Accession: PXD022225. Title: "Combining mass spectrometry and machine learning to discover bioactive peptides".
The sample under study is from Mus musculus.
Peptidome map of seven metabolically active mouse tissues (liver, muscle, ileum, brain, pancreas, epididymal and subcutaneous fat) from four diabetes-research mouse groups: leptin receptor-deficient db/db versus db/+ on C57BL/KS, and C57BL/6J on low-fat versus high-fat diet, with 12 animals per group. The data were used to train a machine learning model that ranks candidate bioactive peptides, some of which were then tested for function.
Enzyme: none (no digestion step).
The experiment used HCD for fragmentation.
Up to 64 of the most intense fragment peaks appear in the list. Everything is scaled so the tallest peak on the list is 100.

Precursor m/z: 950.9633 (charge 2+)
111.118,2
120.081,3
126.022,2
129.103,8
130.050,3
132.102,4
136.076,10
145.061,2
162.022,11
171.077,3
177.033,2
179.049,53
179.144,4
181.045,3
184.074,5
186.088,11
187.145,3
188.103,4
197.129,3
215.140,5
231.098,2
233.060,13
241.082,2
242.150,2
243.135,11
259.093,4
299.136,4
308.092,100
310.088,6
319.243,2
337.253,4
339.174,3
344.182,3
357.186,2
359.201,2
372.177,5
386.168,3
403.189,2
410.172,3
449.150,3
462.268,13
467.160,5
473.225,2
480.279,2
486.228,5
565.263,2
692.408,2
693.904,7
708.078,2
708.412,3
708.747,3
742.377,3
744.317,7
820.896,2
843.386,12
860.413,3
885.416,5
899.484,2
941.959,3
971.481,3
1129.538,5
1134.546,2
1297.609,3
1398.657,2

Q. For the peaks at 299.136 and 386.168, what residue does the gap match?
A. gap=87.032; residue=serine (S); residue mass=87.032

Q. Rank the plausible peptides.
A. [Acetyl]-AGQSDKDVKYYTLEEI
P(correct): 0.99

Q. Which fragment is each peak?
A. 132.10 y1, 136.08 immonium Y, 171.08 b2, 243.14 y2-H2O, 299.14 b3, 372.18 y3-H2O, 386.17 b4, 744.32 b7, 820.90 b14(2+), 843.39 b8, 885.42 b15(2+), 941.96 p-H2O(2+), 971.48 b9, 1134.55 b10, 1297.61 b11, 1398.66 b12

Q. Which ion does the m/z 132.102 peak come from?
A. That's y1 at m/z 132.102, in other words the last residue (I), charge 1+.